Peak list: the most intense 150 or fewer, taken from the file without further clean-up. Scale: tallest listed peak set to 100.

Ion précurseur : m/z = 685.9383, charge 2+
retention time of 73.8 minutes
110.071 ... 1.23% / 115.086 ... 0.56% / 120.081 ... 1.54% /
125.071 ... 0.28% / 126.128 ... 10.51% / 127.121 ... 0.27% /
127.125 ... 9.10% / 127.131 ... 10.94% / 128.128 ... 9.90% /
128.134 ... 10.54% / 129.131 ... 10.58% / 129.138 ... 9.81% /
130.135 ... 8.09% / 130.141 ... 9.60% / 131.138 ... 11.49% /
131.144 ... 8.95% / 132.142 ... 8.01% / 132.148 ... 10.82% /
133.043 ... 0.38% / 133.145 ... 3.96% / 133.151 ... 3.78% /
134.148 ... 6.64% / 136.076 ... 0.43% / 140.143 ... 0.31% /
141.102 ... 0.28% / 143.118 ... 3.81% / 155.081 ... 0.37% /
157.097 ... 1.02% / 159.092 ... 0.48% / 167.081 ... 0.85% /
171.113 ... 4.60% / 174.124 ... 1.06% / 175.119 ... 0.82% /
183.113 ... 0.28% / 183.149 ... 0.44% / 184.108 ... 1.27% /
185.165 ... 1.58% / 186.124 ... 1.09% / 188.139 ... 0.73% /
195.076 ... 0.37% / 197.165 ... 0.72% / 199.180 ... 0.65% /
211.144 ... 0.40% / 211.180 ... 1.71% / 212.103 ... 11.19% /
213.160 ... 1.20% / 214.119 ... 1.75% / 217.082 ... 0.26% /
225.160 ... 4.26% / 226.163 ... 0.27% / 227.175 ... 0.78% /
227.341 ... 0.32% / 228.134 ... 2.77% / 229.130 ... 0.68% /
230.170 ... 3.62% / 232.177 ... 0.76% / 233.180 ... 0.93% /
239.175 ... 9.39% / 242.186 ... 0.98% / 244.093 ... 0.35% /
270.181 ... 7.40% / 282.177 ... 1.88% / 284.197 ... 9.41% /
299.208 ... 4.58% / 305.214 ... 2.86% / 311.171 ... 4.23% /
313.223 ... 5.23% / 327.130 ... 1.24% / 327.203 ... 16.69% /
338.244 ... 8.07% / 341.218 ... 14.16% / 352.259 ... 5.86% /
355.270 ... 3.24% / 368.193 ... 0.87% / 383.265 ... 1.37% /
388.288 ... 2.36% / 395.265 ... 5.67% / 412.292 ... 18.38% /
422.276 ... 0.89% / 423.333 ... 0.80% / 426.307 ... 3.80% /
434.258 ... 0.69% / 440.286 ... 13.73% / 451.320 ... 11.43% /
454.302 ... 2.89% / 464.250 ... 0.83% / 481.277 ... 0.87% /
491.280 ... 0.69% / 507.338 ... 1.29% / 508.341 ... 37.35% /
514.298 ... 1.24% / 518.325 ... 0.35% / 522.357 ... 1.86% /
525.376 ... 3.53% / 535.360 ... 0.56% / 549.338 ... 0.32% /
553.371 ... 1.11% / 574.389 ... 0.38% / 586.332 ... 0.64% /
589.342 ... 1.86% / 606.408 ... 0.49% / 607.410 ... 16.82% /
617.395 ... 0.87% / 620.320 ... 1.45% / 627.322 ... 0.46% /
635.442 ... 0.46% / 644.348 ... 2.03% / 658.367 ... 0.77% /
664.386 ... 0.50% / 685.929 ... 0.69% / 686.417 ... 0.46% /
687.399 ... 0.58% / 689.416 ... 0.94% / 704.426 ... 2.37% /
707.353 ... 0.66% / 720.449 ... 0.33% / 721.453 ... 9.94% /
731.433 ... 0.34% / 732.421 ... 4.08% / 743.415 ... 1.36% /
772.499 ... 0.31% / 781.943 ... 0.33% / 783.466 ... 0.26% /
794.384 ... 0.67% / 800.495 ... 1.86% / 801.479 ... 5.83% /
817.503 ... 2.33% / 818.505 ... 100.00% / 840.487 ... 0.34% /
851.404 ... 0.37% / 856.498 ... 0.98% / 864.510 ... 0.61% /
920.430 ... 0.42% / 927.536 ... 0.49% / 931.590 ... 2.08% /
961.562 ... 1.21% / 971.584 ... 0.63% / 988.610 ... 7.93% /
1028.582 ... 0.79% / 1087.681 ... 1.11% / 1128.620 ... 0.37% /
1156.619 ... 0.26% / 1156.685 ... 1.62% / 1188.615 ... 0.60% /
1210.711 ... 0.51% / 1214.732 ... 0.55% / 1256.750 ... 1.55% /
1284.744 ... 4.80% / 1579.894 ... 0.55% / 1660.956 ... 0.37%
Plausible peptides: {"IGIVGLPNVGK[TMTpro]": 0.99}
Theoretical neutral mass: 1369.8618 Da; Error: +0.2 ppm; Share of listed intensity explained: 76%; Bonds covered: 9 of 10; From protein: Obg-like ATPase 1 (Ola1, A0JPJ7); Protein's organism: Rattus norvegicus; Neutral mass: 1369.862 Da; Stretches of unproven order: I1-G2
Peak identities: 126.13 tag reporter; 127.12 tag reporter; 127.13 tag reporter; 127.13 tag reporter; 128.13 tag reporter; 128.13 tag reporter; 129.13 tag reporter; 129.14 tag reporter; 130.14 tag reporter; 130.14 tag reporter; 131.14 tag reporter; 131.14 tag reporter; 132.14 tag reporter; 132.15 tag reporter; 133.15 tag reporter; 133.15 tag reporter; 134.15 tag reporter; 143.12 a2; 157.10 int VG; 171.11 b2; 183.15 int LP-CO; 184.11 int PN-CO; 185.17 int IV-CO; 186.12 int NV-CO; 211.14 int LP; 212.10 int PN; 213.16 int IV; 214.12 int NV; 270.18 int GIV; 284.20 b3; 305.21 intact tag; 311.17 int PNV; 327.20 int GIVG; 355.27 a4; 368.19 int PNVG; 383.27 b4; 412.29 a5; 422.28 b5-H2O; 440.29 b5; 451.32 y1; 508.34 y2; 525.38 a6; 535.36 b6-H2O; 553.37 b6; 607.41 y3; 704.43 y4-NH3; 721.45 y4; 801.48 y5-NH3; 818.51 y5; 931.59 y6; 971.58 y7-NH3; 988.61 y7; 1087.68 y8

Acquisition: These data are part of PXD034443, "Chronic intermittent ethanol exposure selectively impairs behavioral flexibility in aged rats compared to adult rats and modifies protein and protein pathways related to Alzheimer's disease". Source species: Rattus norvegicus. Sample details: material: hippocampus; time: young adult (8 weeks old at start); tmt mix: ethanol gavage and water gavage rats; fraction: 13. Protein digestion was performed with trypsin. For these measurements the instrument was Q Exactive HF.